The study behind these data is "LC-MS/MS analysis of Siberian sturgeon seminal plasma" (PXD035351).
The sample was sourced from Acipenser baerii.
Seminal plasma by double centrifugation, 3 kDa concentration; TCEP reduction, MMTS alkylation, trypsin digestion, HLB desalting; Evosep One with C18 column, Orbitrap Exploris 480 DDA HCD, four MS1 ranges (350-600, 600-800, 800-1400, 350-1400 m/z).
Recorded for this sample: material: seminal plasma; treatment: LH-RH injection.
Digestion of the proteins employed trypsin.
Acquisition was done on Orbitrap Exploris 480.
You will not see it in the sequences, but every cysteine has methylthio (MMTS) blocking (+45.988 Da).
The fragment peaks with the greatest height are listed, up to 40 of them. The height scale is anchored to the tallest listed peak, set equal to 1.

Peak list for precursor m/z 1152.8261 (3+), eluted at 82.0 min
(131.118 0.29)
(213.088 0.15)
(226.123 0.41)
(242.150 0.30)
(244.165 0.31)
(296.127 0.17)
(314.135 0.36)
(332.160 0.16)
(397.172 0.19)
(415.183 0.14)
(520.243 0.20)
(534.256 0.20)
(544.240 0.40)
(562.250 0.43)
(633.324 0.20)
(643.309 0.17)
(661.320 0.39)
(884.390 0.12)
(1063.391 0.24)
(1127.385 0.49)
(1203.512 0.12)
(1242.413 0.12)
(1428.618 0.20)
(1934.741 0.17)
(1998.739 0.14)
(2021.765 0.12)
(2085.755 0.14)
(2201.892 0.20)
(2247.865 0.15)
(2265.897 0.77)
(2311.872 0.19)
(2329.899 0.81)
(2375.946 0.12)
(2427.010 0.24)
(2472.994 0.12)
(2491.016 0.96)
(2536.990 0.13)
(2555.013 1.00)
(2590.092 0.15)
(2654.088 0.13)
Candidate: IQPDTTFVPQPFSPDM[Oxidation]FHLDPDMCDM[Oxidation]EPK (prob. 35%) or anything else (prob. 65%)
Peak labels:
242.150 → b2
244.165 → y2
314.135 → PDT internal
332.160 → PFS internal
415.183 → PDTT internal
520.243 → y4
544.240 → PFSPD internal
562.250 → PDTTF internal
661.320 → PDTTFV internal
1063.391 → y9-CH4SO
1127.385 → y9
1242.413 → y10
1934.741 → y16-CH4SO
1998.739 → y16
2021.765 → y17-CH4SO
2085.755 → y17
2265.897 → y19-CH4SO
2311.872 → y19-H2O
2329.899 → y19
2491.016 → y21-CH4SO
2536.990 → y21-H2O
2555.013 → y21
2654.088 → y22